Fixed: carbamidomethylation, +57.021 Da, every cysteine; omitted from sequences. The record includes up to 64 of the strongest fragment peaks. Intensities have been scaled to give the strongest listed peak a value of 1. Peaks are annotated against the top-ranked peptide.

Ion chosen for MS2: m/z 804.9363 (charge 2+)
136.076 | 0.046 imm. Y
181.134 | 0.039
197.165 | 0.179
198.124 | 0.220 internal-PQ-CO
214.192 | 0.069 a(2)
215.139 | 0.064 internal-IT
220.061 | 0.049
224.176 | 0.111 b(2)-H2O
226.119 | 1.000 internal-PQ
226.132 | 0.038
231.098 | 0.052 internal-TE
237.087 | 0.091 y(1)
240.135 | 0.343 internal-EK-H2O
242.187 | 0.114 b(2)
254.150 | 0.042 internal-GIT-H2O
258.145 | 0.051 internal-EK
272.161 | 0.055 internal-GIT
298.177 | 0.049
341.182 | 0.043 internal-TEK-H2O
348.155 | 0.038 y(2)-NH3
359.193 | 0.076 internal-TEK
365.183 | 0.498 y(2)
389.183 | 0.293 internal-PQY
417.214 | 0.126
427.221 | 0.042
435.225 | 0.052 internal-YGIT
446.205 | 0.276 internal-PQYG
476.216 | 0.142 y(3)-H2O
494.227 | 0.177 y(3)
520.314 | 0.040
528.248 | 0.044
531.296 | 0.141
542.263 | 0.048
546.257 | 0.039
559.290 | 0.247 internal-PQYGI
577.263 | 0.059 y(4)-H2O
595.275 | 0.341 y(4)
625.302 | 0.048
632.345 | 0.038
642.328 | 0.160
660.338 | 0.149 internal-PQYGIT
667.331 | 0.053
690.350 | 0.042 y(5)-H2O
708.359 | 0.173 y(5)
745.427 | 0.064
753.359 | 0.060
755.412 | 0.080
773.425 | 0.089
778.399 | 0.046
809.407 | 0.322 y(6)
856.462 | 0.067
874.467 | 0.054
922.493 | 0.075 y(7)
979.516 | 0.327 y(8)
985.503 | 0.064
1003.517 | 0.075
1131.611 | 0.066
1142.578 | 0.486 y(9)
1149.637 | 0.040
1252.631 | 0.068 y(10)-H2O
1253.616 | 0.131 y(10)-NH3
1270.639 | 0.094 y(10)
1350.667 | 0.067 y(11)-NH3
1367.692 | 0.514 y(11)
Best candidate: KIPQYGITLTEKW(diox) [90%]
Molecular formula: C75H117N17O22 | Share of listed intensity explained: 79% | Bond coverage: 11 of 12 | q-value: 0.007 | Protein match: Probable voltage-dependent anion-selective channel (vdac-1, Q21752) | Position in protein: 64-76

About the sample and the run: Sample organism: Caenorhabditis elegans. Cleavage enzyme: chymotrypsin.